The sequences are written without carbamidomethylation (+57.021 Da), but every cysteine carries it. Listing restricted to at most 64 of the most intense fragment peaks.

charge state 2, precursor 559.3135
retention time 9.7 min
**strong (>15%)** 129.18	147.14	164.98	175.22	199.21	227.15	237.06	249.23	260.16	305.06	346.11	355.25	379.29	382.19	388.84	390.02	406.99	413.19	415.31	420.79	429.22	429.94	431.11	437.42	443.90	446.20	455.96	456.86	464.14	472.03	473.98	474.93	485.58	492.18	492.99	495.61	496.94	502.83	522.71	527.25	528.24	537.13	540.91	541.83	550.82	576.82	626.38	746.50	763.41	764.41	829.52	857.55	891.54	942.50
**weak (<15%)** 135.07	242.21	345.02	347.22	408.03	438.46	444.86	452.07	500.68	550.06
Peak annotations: 527.25 [y4+] | 763.41 [y6+] | 390.02 [y3+] | 626.38 [y5+] | 891.54 [y7+] | 502.83 [y8++] | 199.21 [a2+] | 382.19 [y6++] | 492.18 [b4+] | 175.22 [y1+] | 764.41 [y6+ isotope] | 446.20 [y7++] | 227.15 [b2+] | 355.25 [b3+] | 528.24 [y4+ isotope]
ID: ILQHVHSQR 99%
Monoisotopic mass: 1116.6152 Da; Share of listed intensity explained: 39%; Backbone bonds with an ion: 7 of 8; From protein: HAUS augmin-like complex subunit 5 (HAUS5, O94927)

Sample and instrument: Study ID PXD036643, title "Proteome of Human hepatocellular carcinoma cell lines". Source species: Homo sapiens. Cells lysed in T-PER with sonication, FASP trypsin digestion, high-pH reversed-phase tip fractionation into six fractions; nanoLC C18 80-min gradient on Orbitrap Fusion Lumos, DDA with HCD and ion-trap MS2. Experimental condition: run type: fraction series; strain: HCCLM3; material: cultured cells; health: hepatocellular carcinoma; medium: DMEM with 10% fetal bovine serum; extract: whole-cell lysate tryptic peptides, high-pH reversed-phase fractionated; fraction: 5. The digesting enzyme was trypsin. Fragmentation method: HCD. Fragment tolerance: 0.5 m/z.